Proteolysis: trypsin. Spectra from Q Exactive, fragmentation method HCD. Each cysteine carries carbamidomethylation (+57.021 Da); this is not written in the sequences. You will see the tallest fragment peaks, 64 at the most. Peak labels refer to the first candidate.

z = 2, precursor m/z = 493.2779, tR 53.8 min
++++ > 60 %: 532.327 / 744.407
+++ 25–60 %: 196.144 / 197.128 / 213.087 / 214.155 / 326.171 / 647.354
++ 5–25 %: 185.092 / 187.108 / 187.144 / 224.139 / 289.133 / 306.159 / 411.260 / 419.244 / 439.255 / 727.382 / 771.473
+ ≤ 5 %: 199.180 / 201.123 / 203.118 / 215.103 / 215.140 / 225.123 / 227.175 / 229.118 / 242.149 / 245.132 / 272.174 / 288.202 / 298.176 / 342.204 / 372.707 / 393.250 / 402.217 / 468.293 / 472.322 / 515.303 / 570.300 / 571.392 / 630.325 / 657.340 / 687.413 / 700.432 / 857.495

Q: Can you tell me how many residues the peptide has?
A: Length: 8 residues.

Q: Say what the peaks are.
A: 306.159 = y2 +MR, 419.244 = y3 +I, 532.327 = y4 +L, 647.354 = y5 +D, 744.407 = y6 +P, 372.707 = y6 2+, 857.495 = y7 +L, 242.149 = b2 +QL, 289.133 = y2-NH3, 402.217 = y3-NH3, 515.303 = y4-NH3, 630.325 = y5-NH3, 727.382 = y6-NH3, 224.139 = b2-H2O, 225.123 = b2-NH3, 214.155 = a2, 185.092 = PD-CO internal, 199.180 = LI-CO internal, 201.123 = DL-CO internal, 213.087 = PD internal, 227.175 = LI internal, 229.118 = DL internal, 245.132 = IM internal, 326.171 = LPD internal, 342.204 = DLI internal, 439.255 = LPDL internal, 570.300 = PDLIM internal

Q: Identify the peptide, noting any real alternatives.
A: QLPDLIMR, secure

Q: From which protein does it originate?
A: Dynein heavy chain, cytoplasmic (LMXM_25_0980, E9AXH6), residues 3990 to 3997.

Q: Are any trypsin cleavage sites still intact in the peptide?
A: No, none.

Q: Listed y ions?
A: y2, y3, y4, y5, y6 and y7.

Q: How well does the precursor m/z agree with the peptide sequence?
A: Against the calculated m/z of 493.2786, the error is -1.4 ppm.